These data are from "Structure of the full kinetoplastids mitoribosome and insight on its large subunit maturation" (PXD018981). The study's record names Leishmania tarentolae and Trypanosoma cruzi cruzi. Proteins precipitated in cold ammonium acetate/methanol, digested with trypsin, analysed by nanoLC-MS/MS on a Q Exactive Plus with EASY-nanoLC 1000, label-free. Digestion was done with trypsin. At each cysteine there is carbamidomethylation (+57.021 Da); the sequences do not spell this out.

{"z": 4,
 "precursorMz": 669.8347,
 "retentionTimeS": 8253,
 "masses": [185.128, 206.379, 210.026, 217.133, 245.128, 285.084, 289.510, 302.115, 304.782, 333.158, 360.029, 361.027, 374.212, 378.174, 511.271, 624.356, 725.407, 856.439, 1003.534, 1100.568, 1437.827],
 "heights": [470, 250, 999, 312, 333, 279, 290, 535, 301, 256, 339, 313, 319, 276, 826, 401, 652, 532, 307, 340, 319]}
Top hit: ALWDVIDKDLYEDPFMTIHQAR (90%)
PTMs: none
Elemental formula: C122H182N30O36S
Calculated mass: 2675.3054 Da
Share of listed intensity explained: 55%
Cleavages seen: 7 of 21
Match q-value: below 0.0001
Source protein: Trichohyalin (LtaPh_2210000, A0A640KG94)
Position in protein: 459-480
Residues whose order the peaks leave open: A1-L2, W3-D13, P14-F15, Q20-R22
Annotated peaks: 185.128: b2, 217.133: internal-PF-CO, 245.128: internal-PF, 302.115: internal-WD, 374.212: y3, 511.271: y4, 624.356: y5, 725.407: y6, 856.439: y7, 1100.568: y9